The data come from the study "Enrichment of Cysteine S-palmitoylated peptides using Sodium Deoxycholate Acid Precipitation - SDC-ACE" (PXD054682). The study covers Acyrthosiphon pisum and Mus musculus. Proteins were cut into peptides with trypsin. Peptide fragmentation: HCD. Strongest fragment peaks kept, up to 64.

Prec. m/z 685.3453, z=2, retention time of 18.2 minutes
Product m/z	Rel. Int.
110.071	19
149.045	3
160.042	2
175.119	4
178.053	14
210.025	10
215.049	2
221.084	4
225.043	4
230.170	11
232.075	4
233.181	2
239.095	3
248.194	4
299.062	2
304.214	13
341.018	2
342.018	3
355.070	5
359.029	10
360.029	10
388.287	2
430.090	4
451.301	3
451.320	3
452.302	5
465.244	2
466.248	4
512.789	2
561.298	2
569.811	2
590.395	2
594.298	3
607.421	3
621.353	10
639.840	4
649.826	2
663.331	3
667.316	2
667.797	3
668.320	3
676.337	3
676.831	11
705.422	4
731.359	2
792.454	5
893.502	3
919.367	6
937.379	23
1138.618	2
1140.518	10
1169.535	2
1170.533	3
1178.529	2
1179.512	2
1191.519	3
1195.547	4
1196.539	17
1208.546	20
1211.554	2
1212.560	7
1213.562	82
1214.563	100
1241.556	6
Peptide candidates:
#1 AC[Carbamidomethyl]NNTSDRK[TMTpro]: favoured
Fragment assignments:
mz,ion
232.075,b2
451.320,y1
512.789,y6^2
561.298,y7-NH3^2
569.811,y7^2
590.395,y2-NH3
607.421,y2
649.826,y8^2
676.337,p-H2O^2
676.831,p-NH3^2
705.422,y3-NH3
792.454,y4-NH3
893.502,y5-NH3
919.367,b8
1138.618,y7